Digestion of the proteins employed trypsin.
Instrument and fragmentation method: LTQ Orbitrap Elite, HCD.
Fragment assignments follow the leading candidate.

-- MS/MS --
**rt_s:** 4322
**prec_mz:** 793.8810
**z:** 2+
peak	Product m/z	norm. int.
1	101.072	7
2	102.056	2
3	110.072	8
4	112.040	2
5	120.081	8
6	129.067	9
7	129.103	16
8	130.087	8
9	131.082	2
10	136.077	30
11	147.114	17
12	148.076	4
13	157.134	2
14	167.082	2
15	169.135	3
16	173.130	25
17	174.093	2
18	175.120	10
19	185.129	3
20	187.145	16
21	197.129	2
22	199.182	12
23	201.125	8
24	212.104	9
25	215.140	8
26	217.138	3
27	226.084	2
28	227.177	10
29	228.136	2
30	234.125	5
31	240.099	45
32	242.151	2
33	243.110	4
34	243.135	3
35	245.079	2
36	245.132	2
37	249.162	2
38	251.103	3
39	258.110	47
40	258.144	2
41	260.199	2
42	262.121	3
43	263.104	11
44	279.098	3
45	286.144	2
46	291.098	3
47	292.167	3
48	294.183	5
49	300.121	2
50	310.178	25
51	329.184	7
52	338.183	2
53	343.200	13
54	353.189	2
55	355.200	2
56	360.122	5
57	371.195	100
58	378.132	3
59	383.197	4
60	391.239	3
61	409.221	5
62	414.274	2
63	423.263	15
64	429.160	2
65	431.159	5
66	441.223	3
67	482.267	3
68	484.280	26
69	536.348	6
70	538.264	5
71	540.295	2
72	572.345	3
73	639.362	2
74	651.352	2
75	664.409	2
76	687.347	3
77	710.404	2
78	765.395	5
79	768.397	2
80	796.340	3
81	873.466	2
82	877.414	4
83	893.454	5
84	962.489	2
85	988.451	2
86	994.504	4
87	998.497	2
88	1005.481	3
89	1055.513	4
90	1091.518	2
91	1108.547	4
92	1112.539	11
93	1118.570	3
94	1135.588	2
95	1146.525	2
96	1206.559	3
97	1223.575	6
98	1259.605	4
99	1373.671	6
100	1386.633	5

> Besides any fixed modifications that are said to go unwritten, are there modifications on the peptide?
Nope.

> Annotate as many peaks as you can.
y(1) +R	175.120
y(2) +Y	338.183
y(3) +A	409.221
y(4) +E	538.264
y(5) +I	651.352
y(6) +N	765.395
y(6) 2+	383.197
y(7) +Q	893.454
y(8) +T	994.504
y(9) +N	1108.547
y(10) +D	1223.575
y(11) +Y	1386.633
b(2) +SI	201.125
y(9)-NH3	1091.518
y(10)-NH3	1206.559
a(2)	173.130
imm Q	101.072
imm E	102.056
imm Y	136.077

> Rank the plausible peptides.
1. SIYDNTQNIEAYR (99%)

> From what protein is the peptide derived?
P-type Na(+) transporter (FOB64_002173, A0A8H6C1D3), residues 35 to 47.